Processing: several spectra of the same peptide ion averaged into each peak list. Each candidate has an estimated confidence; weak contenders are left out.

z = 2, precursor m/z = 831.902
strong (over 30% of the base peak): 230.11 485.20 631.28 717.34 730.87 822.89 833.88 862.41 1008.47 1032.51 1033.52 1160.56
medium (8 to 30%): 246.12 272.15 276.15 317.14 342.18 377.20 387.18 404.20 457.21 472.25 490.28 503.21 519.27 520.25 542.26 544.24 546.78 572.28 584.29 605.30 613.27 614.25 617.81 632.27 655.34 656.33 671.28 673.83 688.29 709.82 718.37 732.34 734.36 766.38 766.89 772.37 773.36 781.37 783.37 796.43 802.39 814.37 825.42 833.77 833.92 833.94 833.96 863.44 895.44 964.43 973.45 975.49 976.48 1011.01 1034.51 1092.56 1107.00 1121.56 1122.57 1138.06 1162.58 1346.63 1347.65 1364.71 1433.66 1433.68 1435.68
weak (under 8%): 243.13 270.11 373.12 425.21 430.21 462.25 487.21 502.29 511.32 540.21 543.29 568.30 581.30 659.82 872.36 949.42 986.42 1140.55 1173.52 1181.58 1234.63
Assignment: TQSWQGLEQDITEK
Probability correct: 99%
Chemical formula: C71H111N19O27 | Cleavages seen: 11 of 13
Peak assignments: y(9) (1032.51), b(5) (631.28), y(9) 13C (1033.52), y(7) (862.41), b(4)-H2O (485.20), y(10) (1160.56), y(12)^2+ (717.34), prec-H2O^2+ (822.89), b(2) (230.11), b(3) (317.14), y(9) 13C2 (1034.51), y(3) (377.20), b(5)-NH3 (614.25), y(13)-H2O^2+ (772.37), b(6)-NH3 (671.28), y(12) (1433.68), b(4) (503.21), b(6) (688.29), b(5)-H2O (613.27), y(11) 13C (1347.65), y(4) (490.28), b(7)-H2O (783.37), y(13)^2+ (781.37), y(11) (1346.63), y(11)^2+ (673.83), y(2) (276.15), b(5) 13C (632.27), y(5) (605.30), y(8) (975.49), y(10)-NH3^2+ (572.28), b(10) (1173.52)

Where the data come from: Sample: Zea mays. Method used for fragmentation: CID.